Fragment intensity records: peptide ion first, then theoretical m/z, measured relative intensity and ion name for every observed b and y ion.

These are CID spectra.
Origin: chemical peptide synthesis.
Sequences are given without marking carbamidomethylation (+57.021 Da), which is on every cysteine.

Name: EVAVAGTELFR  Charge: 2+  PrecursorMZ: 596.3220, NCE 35
{175.12, 2}[y1]  {229.12, 5}[b2]  {300.16, 13}[b3]  {322.19, 11}[y2]  {333.18, 1}[y5++]
{397.21, 1}[y7++]  {399.22, 16}[b4]  {435.27, 8}[y3]  {446.75, 4}[y8++]  {470.26, 20}[b5]
{482.27, 7}[y9++]  {527.28, 3}[b6]  {531.80, 1}[y10++]  {564.31, 10}[y4]  {628.33, 2}[b7]
{665.36, 11}[y5]  {722.38, 75}[y6]  {757.37, 3}[b8]  {793.42, 100}[y7]  {870.46, 5}[b9]
{892.49, 11}[y8]  {963.53, 18}[y9]  {1017.53, 3}[b10]  {1062.59, 1}[y10]

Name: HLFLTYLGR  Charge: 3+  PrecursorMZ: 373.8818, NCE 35
{126.08, 1}[b2++]  {173.12, 12}[y3++]  {175.12, 14}[y1]  {232.14, 60}[y2]  {251.15, 2}[b2]
{254.65, 53}[y4++]  {256.15, 7}[b4++]  {305.17, 15}[y5++]  {306.68, 52}[b5++]  {345.22, 71}[y3]
{388.21, 19}[b6++]  {398.22, 4}[b3]  {435.25, 5}[y7++]  {444.75, 100}[b7++]  {473.26, 5}[b8++]
{508.29, 51}[y4]  {511.30, 30}[b4]  {609.34, 5}[y5]  {612.35, 32}[b5]  {775.41, 22}[b6]

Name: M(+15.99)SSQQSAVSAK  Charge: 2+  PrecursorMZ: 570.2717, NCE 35
{218.15, 4}[y2]  {235.07, 13}[b2]  {238.15, 1}[y5++]  {305.18, 38}[y3]  {322.11, 3}[b3]
{404.25, 11}[y4]  {409.72, 2}[y8++]  {450.17, 6}[b4]  {453.24, 5}[y9++]  {475.29, 8}[y5]
{496.75, 2}[y10++]  {562.32, 100}[y6]  {578.22, 2}[b5]  {665.26, 3}[b6]  {690.38, 17}[y7]
{736.29, 3}[b7]  {818.44, 28}[y8]  {835.36, 20}[b8]  {905.47, 29}[y9]  {922.39, 2}[b9]
{992.50, 7}[y10]  {993.43, 6}[b10]

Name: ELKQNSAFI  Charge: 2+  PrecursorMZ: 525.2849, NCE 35
{243.13, 4}[b2]  {250.15, 1}[b4++]  {279.17, 100}[y2]  {307.17, 1}[b5++]  {350.21, 9}[y3]
{371.23, 3}[b3]  {386.20, 2}[b7++]  {404.22, 4}[y7++]  {437.24, 20}[y4]  {459.74, 36}[b8++]
{460.76, 4}[y8++]  {499.29, 5}[b4]  {551.28, 4}[y5]  {613.33, 4}[b5]  {679.34, 3}[y6]
{700.36, 4}[b6]  {771.40, 29}[b7]  {807.44, 21}[y7]  {918.47, 7}[b8]  {920.52, 3}[y8]

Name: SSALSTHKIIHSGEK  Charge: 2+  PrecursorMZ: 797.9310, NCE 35
{246.11, 5}[b3]  {333.18, 5}[y3]  {359.19, 6}[b4]  {392.22, 12}[y7++]  {420.21, 49}[y4]
{446.22, 3}[b5]  {456.27, 14}[y8++]  {463.26, 1}[b9++]  {519.80, 4}[b10++]  {524.80, 9}[y9++]
{547.27, 4}[b6]  {557.27, 67}[y5]  {575.32, 8}[y10++]  {588.33, 15}[b11++]  {618.84, 18}[y11++]
{631.85, 13}[b12++]  {660.36, 7}[b13++]  {670.35, 51}[y6]  {675.38, 20}[y12++]  {684.33, 24}[b7]
{710.90, 18}[y13++]  {724.88, 100}[b14++]  {754.41, 29}[y14++]  {783.44, 61}[y7]  {812.43, 31}[b8]
{911.53, 46}[y8]  {925.51, 43}[b9]  {1038.59, 82}[b10]  {1048.59, 61}[y9]  {1149.64, 28}[y10]
{1175.65, 58}[b11]  {1236.67, 29}[y11]  {1262.69, 19}[b12]  {1319.71, 5}[b13]  {1349.75, 1}[y12]
{1420.79, 6}[y13]  {1448.75, 4}[b14]

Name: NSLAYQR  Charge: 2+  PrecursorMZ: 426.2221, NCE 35
{175.12, 4}[y1]  {202.08, 22}[b2]  {269.14, 2}[y4++]  {303.18, 7}[y2]  {315.17, 44}[b3]
{325.68, 5}[y5++]  {369.20, 11}[y6++]  {386.20, 24}[b4]  {466.24, 46}[y3]  {537.28, 100}[y4]
{549.27, 2}[b5]  {650.36, 56}[y5]  {677.33, 2}[b6]  {737.39, 2}[y6]

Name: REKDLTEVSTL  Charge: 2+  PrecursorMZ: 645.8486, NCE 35
{233.15, 14}[y2]  {286.15, 8}[b2]  {320.18, 12}[y3]  {321.68, 1}[b5++]  {372.21, 2}[b6++]
{414.25, 13}[b3]  {419.25, 8}[y4]  {436.73, 12}[b7++]  {486.26, 67}[b8++]  {503.28, 8}[y9++]
{529.27, 100}[b4]  {529.78, 100}[b9++]  {548.29, 19}[y5]  {567.80, 2}[y10++]  {580.30, 73}[b10++]
{649.34, 1}[y6]  {743.40, 19}[b6]  {762.42, 16}[y7]  {872.45, 52}[b7]  {971.52, 92}[b8]
{1005.55, 3}[y9]  {1058.55, 21}[b9]  {1134.59, 1}[y10]  {1159.60, 1}[b10]

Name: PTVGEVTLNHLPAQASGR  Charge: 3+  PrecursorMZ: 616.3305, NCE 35
{175.12, 1}[y1]  {199.11, 5}[b2]  {232.14, 1}[y2]  {295.16, 1}[y6++]  {298.18, 3}[b3]
{319.17, 1}[y3]  {343.68, 7}[y7++]  {355.20, 2}[b4]  {390.21, 3}[y4]  {400.22, 7}[y8++]
{468.75, 3}[y9++]  {484.24, 5}[b5]  {518.27, 4}[y5]  {524.77, 66}[b10++]  {525.78, 11}[y10++]
{581.32, 31}[b11++]  {583.31, 7}[b6]  {589.31, 6}[y6]  {629.84, 1}[b12++]  {632.84, 9}[y12++]
{665.36, 1}[b13++]  {682.38, 17}[y13++]  {684.36, 1}[b7]  {686.36, 100}[y7]  {729.39, 2}[b14++]
{746.90, 10}[y14++]  {764.91, 1}[b15++]  {775.41, 59}[y15++]  {797.44, 1}[b8]  {799.44, 6}[y8]
{808.43, 2}[b16++]  {824.94, 86}[y16++]  {875.47, 31}[y17++]  {911.48, 4}[b9]  {936.50, 2}[y9]
{1048.54, 6}[b10]  {1050.54, 1}[y10]  {1161.63, 2}[b11]  {1163.63, 1}[y11]  {1264.68, 1}[y12]
{1615.84, 1}[b16]

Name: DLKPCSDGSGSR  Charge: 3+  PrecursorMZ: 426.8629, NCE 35
{160.09, 1}[y3++]  {175.12, 5}[y1]  {179.11, 1}[b3++]  {203.61, 2}[y4++]  {229.12, 17}[b2]
{232.12, 5}[y5++]  {262.15, 3}[y2]  {307.65, 9}[b5++]  {319.17, 39}[y3]  {333.15, 5}[y7++]
{351.17, 16}[b6++]  {357.21, 8}[b3]  {406.20, 23}[y4]  {408.68, 100}[b7++]  {413.16, 16}[y8++]
{437.19, 4}[b8++]  {461.69, 23}[y9++]  {463.23, 43}[y5]  {480.71, 19}[b9++]  {525.74, 87}[y10++]
{552.73, 3}[b11++]  {578.25, 15}[y6]  {582.28, 12}[y11++]  {614.30, 6}[b5]  {665.28, 5}[y7]
{701.33, 4}[b6]  {816.36, 4}[b7]  {873.38, 2}[b8]

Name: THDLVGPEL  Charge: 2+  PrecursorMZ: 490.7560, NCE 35
{234.12, 1}[b4++]  {239.11, 1}[b2]  {261.14, 1}[y2]  {283.65, 1}[b5++]  {312.16, 1}[b6++]
{354.14, 1}[b3]  {358.20, 20}[y3]  {360.69, 6}[b7++]  {415.22, 85}[y4]  {425.21, 40}[b8++]
{440.23, 1}[y8++]  {467.22, 23}[b4]  {514.29, 10}[y5]  {566.29, 100}[b5]  {623.31, 26}[b6]
{627.37, 1}[y6]  {720.37, 3}[b7]  {742.40, 1}[y7]  {849.41, 40}[b8]

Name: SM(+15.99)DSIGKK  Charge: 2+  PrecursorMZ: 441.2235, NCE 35
{147.11, 70}[y1]  {223.16, 3}[y4++]  {235.07, 18}[b2]  {275.21, 46}[y2]  {350.10, 1}[b3]
{368.17, 15}[b7++]  {437.13, 1}[b4]  {445.31, 2}[y4]  {532.35, 5}[y5]  {550.22, 8}[b5]
{607.24, 53}[b6]  {647.37, 4}[y6]  {735.33, 100}[b7]  {794.41, 3}[y7]

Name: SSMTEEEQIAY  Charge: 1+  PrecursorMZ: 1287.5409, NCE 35
{366.20, 1}[y3]  {494.26, 1}[y4]  {536.20, 2}[b5]  {623.30, 1}[y5]  {665.24, 4}[b6]
{752.35, 2}[y6]  {794.29, 6}[b7]  {881.39, 1}[y7]  {922.35, 24}[b8]  {982.44, 6}[y8]
{1035.43, 100}[b9]  {1106.47, 82}[b10]  {1113.48, 1}[y9]  {1200.51, 1}[y10]

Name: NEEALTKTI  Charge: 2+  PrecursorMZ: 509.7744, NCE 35
{233.15, 75}[y2]  {244.09, 22}[b2]  {288.19, 1}[y5++]  {323.71, 1}[y6++]  {361.24, 19}[y3]
{373.14, 13}[b3]  {388.23, 1}[y7++]  {393.70, 20}[b7++]  {444.17, 94}[b4]  {444.23, 94}[b8++]
{452.75, 3}[y8++]  {462.29, 24}[y4]  {557.26, 24}[b5]  {575.38, 22}[y5]  {646.41, 25}[y6]
{658.30, 37}[b6]  {775.46, 35}[y7]  {786.40, 100}[b7]  {887.45, 64}[b8]  {904.50, 1}[y8]

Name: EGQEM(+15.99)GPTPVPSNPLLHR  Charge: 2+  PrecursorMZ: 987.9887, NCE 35
{312.18, 3}[y2]  {315.13, 1}[b3]  {425.26, 2}[y3]  {444.17, 1}[b4]  {538.35, 1}[y4]
{565.33, 1}[y10++]  {591.21, 1}[b5]  {635.40, 18}[y5]  {648.23, 1}[b6]  {664.38, 1}[y12++]
{692.89, 4}[y13++]  {745.28, 1}[b7]  {749.44, 5}[y6]  {766.41, 7}[y14++]  {830.93, 3}[y15++]
{836.47, 2}[y7]  {846.33, 2}[b8]  {894.96, 2}[y16++]  {923.47, 14}[y17++]  {933.53, 100}[y8]
{943.38, 2}[b9]  {1032.59, 2}[y9]  {1042.45, 12}[b10]  {1129.65, 27}[y10]  {1139.50, 1}[b11]
{1226.54, 1}[b12]  {1230.70, 1}[y11]  {1327.75, 8}[y12]  {1340.58, 3}[b13]  {1384.77, 10}[y13]
{1437.63, 1}[b14]  {1531.80, 1}[y14]  {1550.72, 1}[b15]  {1660.85, 1}[y15]  {1663.80, 2}[b16]
{1800.86, 4}[b17]  {1845.93, 1}[y17]